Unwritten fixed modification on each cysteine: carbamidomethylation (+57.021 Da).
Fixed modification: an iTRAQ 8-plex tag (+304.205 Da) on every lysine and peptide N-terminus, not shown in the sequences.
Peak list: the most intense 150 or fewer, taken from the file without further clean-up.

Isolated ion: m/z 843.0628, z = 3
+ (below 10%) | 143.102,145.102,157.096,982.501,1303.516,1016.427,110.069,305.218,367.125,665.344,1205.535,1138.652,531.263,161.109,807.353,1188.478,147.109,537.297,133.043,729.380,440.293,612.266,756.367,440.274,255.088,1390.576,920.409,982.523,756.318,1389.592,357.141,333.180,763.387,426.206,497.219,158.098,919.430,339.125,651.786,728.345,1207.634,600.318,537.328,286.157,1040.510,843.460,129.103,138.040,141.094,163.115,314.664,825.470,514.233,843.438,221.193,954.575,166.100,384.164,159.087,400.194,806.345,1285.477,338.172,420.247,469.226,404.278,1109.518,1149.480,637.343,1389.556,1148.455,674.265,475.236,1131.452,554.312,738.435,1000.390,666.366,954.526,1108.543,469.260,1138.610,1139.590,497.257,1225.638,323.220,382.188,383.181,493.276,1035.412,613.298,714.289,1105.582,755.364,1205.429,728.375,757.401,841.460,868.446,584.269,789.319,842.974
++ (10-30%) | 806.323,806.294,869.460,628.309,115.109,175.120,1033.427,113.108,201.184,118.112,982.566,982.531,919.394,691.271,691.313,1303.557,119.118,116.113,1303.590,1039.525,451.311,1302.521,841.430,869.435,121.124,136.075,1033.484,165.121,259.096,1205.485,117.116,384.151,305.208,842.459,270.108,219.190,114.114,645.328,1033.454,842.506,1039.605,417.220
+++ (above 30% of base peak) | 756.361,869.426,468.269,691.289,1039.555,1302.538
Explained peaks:
  175.120 y1
  417.220 y3
  531.263 y4
  691.289 y5
  806.323 y6
  919.394 y7
  1033.454 y8
  1148.455 y9
  1205.485 y10
  1302.538 y11
  651.786 y11 2+
  1389.592 y12
  468.269 b1
  628.309 b2
  756.367 b3
  869.460 b4
  982.531 b5
  1039.555 b6
  1138.610 b7
  1225.638 b8
  400.194 y3-NH3
  514.233 y4-NH3
  674.265 y5-NH3
  1016.427 y8-NH3
  1131.452 y9-NH3
  1188.478 y10-NH3
  1207.634 b8-H2O
  440.274 a1
  600.318 a2
  728.375 a3
  841.460 a4
  270.108 internal PGD
  357.141 internal SPGD
  384.151 internal PGDN
  612.266 internal PGDNLD
  133.043 immonium C(cam)
  136.075 immonium Y
  113.108 reporter ion
  114.114 reporter ion
  115.109 reporter ion
  116.113 reporter ion
  117.116 reporter ion
  118.112 reporter ion
  119.118 reporter ion
Top hit: YCQLLGVSPGDNLDCNNQR (confident)
Mods: only the fixed ones
Elemental formula: C97[13C]7H167N32[15N]O36S2
Calculated monoisotopic mass: 2526.1898 Da
Precursor mass error: -9.2 ppm
Matched intensity: 39%
Neutral mass: 2526.167 Da
Residues the ladder does not order: N17-Q18

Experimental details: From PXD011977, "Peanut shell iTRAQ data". Origin (species): Arachis hypogaea. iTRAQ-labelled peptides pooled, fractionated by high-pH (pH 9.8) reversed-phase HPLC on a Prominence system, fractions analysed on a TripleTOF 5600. Recorded for this sample: run type: fraction series; material: shell; extract: high-pH reversed-phase peptide fraction; itraq channels: mixed treatment conditions. Enzymatic digestion was performed using trypsin. Tandem mass spectra were obtained on TripleTOF 5600.